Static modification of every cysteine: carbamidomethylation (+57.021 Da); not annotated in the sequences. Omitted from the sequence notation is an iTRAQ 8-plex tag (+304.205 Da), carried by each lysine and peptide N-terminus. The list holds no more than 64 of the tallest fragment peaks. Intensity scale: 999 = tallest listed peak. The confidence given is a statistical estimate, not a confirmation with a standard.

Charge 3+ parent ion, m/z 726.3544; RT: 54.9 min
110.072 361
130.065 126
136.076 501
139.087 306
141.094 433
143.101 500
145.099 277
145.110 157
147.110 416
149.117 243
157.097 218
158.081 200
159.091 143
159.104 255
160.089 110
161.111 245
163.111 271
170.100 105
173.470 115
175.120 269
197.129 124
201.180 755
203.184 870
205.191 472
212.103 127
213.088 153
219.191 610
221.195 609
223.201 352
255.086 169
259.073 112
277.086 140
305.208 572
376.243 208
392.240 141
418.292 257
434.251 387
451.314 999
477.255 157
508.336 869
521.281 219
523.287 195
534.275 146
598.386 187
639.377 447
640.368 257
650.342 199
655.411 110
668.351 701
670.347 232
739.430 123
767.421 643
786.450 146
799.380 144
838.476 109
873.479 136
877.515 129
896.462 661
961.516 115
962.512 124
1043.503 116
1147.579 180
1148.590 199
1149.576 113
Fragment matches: 451.314 y(1) +K, 508.336 y(2) +G, 639.377 y(3) +M, 786.450 y(4) +F, 873.479 y(5) +S, 434.251 b(1) +E, 521.281 b(2) +S, 668.351 b(3) +F, 767.421 b(4) +V, 896.462 b(5) +E, 1043.503 b(6) +M(+15.99), 650.342 b(3)-H2O, 640.368 a(3), 739.430 a(4)
Call: ESFVEM(+15.99)SSSSFMGK - secure
Theoretical neutral mass: 2176.0642 Da | Intensity explained: 31% | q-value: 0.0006 | Observed mass: 2176.041 Da

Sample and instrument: organism=Sus scrofa domesticus. Muscle lysed in SDS/urea buffer with PMSF, reduced with TCEP, alkylated with iodoacetamide, trypsin digested, iTRAQ 8-plex labelled, pooled and fractionated; nano-LC-MS/MS on an Orbitrap instrument. Proteins were cut into peptides with trypsin. Note that the data were acquired on Orbitrap Fusion with HCD fragmentation.